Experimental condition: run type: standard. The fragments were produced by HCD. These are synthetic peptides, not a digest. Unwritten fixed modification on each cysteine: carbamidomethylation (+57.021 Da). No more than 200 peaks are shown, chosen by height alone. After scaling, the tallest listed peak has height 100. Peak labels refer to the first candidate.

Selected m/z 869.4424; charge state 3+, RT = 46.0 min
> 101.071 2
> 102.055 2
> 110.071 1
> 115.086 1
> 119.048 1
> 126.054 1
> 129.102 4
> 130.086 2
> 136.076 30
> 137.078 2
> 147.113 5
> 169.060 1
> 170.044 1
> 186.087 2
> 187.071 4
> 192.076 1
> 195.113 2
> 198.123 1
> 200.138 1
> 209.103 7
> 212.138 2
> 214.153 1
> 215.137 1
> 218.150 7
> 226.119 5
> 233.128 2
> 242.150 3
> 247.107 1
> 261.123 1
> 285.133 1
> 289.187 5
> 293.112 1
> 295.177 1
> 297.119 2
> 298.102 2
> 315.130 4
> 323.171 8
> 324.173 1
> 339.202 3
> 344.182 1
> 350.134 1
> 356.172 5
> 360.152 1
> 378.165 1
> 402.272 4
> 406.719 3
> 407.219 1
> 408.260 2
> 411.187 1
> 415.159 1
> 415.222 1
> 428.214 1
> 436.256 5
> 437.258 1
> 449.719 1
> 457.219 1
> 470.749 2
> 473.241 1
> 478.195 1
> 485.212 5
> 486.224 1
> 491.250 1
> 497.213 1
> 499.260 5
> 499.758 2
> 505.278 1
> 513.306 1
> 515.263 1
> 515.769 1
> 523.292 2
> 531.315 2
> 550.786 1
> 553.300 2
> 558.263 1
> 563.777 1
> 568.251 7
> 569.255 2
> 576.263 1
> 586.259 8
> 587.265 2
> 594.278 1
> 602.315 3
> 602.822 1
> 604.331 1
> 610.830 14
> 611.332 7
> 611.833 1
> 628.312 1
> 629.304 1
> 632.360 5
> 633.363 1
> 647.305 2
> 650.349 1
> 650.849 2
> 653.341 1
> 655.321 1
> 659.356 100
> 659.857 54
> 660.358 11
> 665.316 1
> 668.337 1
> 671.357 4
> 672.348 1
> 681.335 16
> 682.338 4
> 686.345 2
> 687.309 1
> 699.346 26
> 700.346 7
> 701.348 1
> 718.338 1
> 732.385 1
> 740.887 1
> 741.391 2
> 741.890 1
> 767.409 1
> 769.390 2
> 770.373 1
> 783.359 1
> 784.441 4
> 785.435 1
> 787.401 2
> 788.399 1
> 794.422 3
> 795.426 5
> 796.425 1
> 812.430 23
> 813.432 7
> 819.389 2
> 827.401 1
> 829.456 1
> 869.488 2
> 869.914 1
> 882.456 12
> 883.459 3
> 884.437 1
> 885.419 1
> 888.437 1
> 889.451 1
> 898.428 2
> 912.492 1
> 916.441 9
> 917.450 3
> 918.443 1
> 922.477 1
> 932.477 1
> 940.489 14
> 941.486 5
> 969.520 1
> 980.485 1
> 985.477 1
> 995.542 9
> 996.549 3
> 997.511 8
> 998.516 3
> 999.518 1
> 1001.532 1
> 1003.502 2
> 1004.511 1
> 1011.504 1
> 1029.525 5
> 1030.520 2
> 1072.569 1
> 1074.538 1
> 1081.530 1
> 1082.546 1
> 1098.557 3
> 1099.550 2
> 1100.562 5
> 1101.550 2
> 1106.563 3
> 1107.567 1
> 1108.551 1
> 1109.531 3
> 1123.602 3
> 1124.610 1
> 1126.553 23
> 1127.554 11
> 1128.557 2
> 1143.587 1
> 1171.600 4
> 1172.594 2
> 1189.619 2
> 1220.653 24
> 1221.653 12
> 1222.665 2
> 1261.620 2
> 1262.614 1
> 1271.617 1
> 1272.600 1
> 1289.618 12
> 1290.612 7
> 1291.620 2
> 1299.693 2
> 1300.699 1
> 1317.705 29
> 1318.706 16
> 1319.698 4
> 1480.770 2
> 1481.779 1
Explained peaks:
y1+ 147.113
y2+ 218.150
y3+ 289.187
y4+ 402.272
y5+ 531.315
y6+ 632.360
y7+ 795.426
y8+ 882.456
y9+ 995.542
y10+ 1123.602
y11+ 1220.653
y11++ 610.830
y12+ 1317.705
y12++ 659.356
y13+ 1480.770
y13++ 740.887
b2+ 209.103
b3+ 356.172
b4+ 485.212
b5+ 586.259
b6+ 699.346
b7+ 812.430
b7++ 406.719
b8+ 940.489
b8++ 470.749
b9+ 997.511
b9++ 499.260
b10+ 1126.553
b10++ 563.777
b11+ 1289.618
y1-H2O+ 129.102
y1-NH3+ 130.086
y2-H2O+ 200.138
y5-H2O+ 513.306
y10-NH3+ 1106.563
y10-H2O++ 553.300
y11-NH3++ 602.315
y12-H2O+ 1299.693
y12-H2O++ 650.349
y12-NH3++ 650.849
b5-H2O+ 568.251
b6-H2O+ 681.335
b7-H2O+ 794.422
b8-H2O+ 922.477
b9-NH3+ 980.485
b10-H2O+ 1108.551
b10-NH3+ 1109.531
b11-H2O+ 1271.617
b11-NH3+ 1272.600
a4+ 457.219
a7+ 784.441
a8+ 912.492
a9+ 969.520
a10+ 1098.557
a11+ 1261.620
internal-GE-H2O 169.060
internal-QG 186.087
internal-GE 187.071
internal-PP 195.113
internal-PQ-CO 198.123
internal-LQ-CO 214.153
internal-TL 215.137
internal-PQ 226.119
internal-YP-CO 233.128
internal-LQ 242.150
internal-YP 261.123
internal-HF 285.133
internal-EY 293.112
internal-QGE-H2O 297.119
internal-QGE 315.130
internal-PPQ 323.171
internal-PQL 339.202
internal-ETL 344.182
internal-GEY 350.134
internal-FET 378.165
internal-TELA 415.222
internal-LQGE 428.214
internal-PPQL 436.256
internal-QGEY 478.195
internal-FETL 491.250
Imm-Q 101.071
Imm-E 102.055
Imm-H 110.071
Imm-Y 136.076
Imm-Y isotope 137.078
internal-PPQ isotope 324.173
b7++ isotope 407.219
internal-PPQL isotope 437.258
b9++ isotope 499.758
b5-H2O+ isotope 569.255
b5+ isotope 587.265
y11-NH3++ isotope 602.822
y11++ isotope 611.332
y11++ 2nd isotope 611.833
y6+ isotope 633.363
y12++ isotope 659.857
y12++ 2nd isotope 660.358
b6-H2O+ isotope 682.338
b6+ isotope 700.346
b6+ 2nd isotope 701.348
y13++ isotope 741.391
y13++ 2nd isotope 741.890
y7+ isotope 796.425
b7+ isotope 813.432
y8+ isotope 883.459
b8+ isotope 941.486
y9+ isotope 996.549
b9+ isotope 998.516
b9+ 2nd isotope 999.518
y10-NH3+ isotope 1107.567
y10+ isotope 1124.610
b10+ isotope 1127.554
b10+ 2nd isotope 1128.557
y11+ isotope 1221.653
y11+ 2nd isotope 1222.665
a11+ isotope 1262.614
b11+ isotope 1290.612
b11+ 2nd isotope 1291.620
y12-H2O+ isotope 1300.699
y12+ isotope 1318.706
y12+ 2nd isotope 1319.698
y13+ isotope 1481.779
Sequences that fit:
* AHFETLLQGEYPPQLSYTELAAK (prob. 99%)
Explained intensity: 86% | Backbone bonds with an ion: 21 of 22 | Measured neutral mass: 2605.305 Da | Stretches of unproven order: A1-H2